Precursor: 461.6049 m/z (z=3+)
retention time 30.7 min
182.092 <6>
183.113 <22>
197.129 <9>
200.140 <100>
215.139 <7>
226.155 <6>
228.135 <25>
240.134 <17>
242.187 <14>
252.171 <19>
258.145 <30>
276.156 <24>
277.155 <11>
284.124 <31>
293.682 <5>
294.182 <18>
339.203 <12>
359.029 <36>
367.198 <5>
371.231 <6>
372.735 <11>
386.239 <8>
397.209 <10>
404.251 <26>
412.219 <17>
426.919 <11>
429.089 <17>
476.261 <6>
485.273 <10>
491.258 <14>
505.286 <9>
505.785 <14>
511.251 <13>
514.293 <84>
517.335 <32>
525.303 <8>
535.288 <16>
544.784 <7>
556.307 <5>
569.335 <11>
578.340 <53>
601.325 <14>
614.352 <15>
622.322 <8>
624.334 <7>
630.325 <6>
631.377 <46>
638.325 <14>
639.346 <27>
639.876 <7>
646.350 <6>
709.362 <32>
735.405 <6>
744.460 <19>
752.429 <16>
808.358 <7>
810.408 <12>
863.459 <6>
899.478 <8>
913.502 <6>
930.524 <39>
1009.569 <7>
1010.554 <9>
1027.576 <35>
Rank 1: NIKPGELNLKEK (very high, 99%)
Formula: C61H107N17O19; Mass error: -0.0 ppm; Explained intensity: 69%; Source protein: Small ribosomal subunit protein uS5 (rpsE, Q8KAI8); Position in protein: 8-19; Precursor neutral mass: 1381.793 Da
Fragment annotation: y2 = 276.156, y3 = 404.251, y4 = 517.335, y5 = 631.377, y6 = 744.460, y6^2+ = 372.735, y8 = 930.524, y9 = 1027.576, y9^2+ = 514.293, y10^2+ = 578.340, b2 = 228.135, b6 = 639.346, b7 = 752.429, y2-H2O = 258.145, y3-H2O = 386.239, y5-NH3 = 614.352, y8-NH3 = 913.502, y9-H2O = 1009.569, y9-NH3 = 1010.554, y9-H2O^2+ = 505.286, y9-NH3^2+ = 505.785, y10-H2O^2+ = 569.335, b3-NH3 = 339.203, b6-NH3 = 622.322, b7-NH3 = 735.405, a2 = 200.140, int(KP) = 226.155, int(IK) = 242.187, int(PGE) = 284.124, int(LKE) = 371.231, int(PGEL) = 397.209, int(KPGE) = 412.219, int(NLKE) = 485.273, int(PGELN) = 511.251, int(PGELNL) = 624.334

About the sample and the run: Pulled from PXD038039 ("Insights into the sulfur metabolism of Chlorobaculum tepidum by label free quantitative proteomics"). Derived from Chlorobaculum tepidum TLS. Label-free proteomics of the green sulfur bacterium Chlorobaculum tepidum at different metabolic states: sulfur production (10 h), start (20 h) and end (40 h) of sulfur consumption after incubation. Whole cell lysates and purified extracellular sulfur globules were analysed. Digestion enzyme: trypsin. Method used for fragmentation: HCD.